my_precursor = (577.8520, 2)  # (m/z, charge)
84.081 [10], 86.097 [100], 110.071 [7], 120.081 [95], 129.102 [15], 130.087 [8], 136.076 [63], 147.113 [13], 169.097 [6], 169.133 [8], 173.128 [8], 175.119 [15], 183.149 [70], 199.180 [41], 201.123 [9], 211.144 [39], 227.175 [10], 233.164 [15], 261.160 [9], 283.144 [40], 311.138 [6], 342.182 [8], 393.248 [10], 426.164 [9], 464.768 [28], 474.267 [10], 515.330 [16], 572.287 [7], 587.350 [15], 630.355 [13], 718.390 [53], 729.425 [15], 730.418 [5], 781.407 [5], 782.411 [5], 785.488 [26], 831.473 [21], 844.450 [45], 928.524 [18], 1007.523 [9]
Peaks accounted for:
* 147.113 = y1 +K
* 474.267 = y4 +NNV
* 587.350 = y5 +I
* 718.390 = y6 +M
* 831.473 = y7 +L
* 928.524 = y8 +P
* 464.768 = y8^2
* 227.175 = b2 +LI
* 129.102 = y1-18
* 130.087 = y1-17
* 199.180 = a2
* 342.182 = internal PLM
* 84.081 = imm(K-17)
* 86.097 = imm(L/I)
Best hit: LIPLMINNVK
Chance of being right: 0.99
Other possibilities: none in contention
Mods: none; Calculated mass: 1153.6893 Da; Mass error: +0.1 ppm; Share of listed intensity explained: 39%; Cleavages seen: 6 of 9; Observed mass: 1153.689 Da

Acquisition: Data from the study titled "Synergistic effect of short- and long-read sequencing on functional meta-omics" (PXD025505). Recorded for this sample: organism: human gut metagenome; material: feces; clinical group: healthy; extract: protein fraction from sequential DNA/RNA/protein extraction, in-gel tryptic digest. Peptides were generated by digestion with trypsin. MS instrument: Q Exactive HF.